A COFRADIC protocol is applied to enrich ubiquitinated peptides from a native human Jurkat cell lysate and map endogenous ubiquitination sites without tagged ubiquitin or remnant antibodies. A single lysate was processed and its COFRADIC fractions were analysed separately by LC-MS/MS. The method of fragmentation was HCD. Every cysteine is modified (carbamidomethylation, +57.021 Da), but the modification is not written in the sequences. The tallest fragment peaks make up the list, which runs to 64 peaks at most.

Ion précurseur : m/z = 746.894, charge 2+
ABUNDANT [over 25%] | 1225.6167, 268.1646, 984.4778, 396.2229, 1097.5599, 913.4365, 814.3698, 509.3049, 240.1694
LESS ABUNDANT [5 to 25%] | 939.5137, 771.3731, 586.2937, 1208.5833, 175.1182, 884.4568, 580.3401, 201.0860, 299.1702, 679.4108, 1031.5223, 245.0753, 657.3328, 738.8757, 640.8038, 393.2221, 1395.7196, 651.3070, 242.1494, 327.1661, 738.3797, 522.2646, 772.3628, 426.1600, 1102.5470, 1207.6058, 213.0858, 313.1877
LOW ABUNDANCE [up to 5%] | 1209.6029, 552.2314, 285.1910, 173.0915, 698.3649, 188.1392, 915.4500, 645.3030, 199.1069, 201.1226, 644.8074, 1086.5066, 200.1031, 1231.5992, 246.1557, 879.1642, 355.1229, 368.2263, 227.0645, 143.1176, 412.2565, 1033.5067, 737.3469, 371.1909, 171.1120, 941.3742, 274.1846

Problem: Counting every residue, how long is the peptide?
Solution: Number of residues: 12.

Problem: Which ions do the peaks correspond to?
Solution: 143.1176 [internal AV-28], 171.1120 [internal AV], 175.1182 [y1], 240.1694 [a2], 242.1494 [internal QL], 246.1557 [y2], 268.1646 [b2], 313.1877 [internal QLA], 368.2263 [a3], 393.2221 [y3], 396.2229 [b3], 412.2565 [internal QLAV], 509.3049 [b4], 522.2646 [y4], 580.3401 [b5], 651.3070 [y5], 679.4108 [b6], 738.3797 [prec-17^2], 738.8757 [prec-17^2+i], 814.3698 [y6], 913.4365 [y7], 984.4778 [y8], 1097.5599 [y9], 1207.6058 [y10-18], 1208.5833 [y10-17], 1225.6167 [y10]

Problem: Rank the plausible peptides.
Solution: (+42.01)-PKQLAVYEEFAR, probable, 85%; else PK(+42.01)QLAVYEEFAR, unlikely, 10%

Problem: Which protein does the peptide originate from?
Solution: CCR4-NOT transcription complex subunit 1 (CNOT1, A5YKK6), residues 1566 to 1577.

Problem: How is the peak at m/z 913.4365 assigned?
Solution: m/z 913.4365, ion y7, the last 7 residues (VYEEFAR), charge 1+.

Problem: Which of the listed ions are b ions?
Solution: b2, b3, b4, b5 and b6.

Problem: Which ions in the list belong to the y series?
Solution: y1, y2, y3, y4, y5, y6, y7, y8, y9 and y10.